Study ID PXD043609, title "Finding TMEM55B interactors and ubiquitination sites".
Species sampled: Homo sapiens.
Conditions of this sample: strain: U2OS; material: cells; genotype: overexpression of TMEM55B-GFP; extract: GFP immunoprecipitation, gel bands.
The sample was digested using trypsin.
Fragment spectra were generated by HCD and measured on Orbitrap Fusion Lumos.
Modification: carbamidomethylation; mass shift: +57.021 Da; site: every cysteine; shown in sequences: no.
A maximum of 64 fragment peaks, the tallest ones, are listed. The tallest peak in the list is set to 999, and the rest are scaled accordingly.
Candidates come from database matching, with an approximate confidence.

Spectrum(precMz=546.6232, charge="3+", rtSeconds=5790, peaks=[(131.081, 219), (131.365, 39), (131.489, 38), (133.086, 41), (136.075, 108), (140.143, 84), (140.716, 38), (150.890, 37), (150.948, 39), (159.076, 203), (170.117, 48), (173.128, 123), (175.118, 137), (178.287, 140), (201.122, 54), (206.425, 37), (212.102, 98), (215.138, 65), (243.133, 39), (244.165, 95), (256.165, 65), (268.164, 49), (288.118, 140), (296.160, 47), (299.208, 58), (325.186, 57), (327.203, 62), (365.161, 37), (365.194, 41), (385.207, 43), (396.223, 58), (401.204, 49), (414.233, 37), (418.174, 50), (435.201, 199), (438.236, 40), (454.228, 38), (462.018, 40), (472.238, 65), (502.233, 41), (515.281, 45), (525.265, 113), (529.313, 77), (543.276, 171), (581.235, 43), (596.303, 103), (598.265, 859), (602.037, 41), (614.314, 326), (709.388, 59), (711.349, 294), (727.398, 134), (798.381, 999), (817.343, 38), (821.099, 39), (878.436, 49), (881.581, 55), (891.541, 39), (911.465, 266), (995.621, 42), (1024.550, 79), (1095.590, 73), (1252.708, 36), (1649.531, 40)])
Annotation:
* 175.12 = y1 +R
* 435.20 = y3 +ME
* 598.27 = y4 +Y
* 711.35 = y5 +I
* 798.38 = y6 +S
* 911.47 = y7 +L
* 1024.55 = y8 +L
* 1095.59 = y9 +A
* 159.08 = b2 +SA
* 288.12 = b3 +E
* 401.20 = b4 +L
* 472.24 = b5 +A
* 543.28 = b6 +A
* 614.31 = b7 +A
* 727.40 = b8 +L
* 418.17 = y3-NH3
* 581.24 = y4-NH3
* 454.23 = b5-H2O
* 525.27 = b6-H2O
* 596.30 = b7-H2O
* 709.39 = b8-H2O
* 131.08 = a2
* 515.28 = a6
* 173.13 = LS-CO internal
* 201.12 = LS internal
* 215.14 = EL-CO internal
* 243.13 = EL internal
* 256.17 = LAA internal
* 327.20 = LAAA internal
* 385.21 = AELA internal
* 136.08 = imm(Y)
Rank 1: SAELAAALLSIYMER
Match confidence: almost certain, 99%
Elemental formula: C72H120N18O23S
Monoisotopic mass: 1636.8494 Da
Mass error: -1.0 ppm
Explained intensity: 76%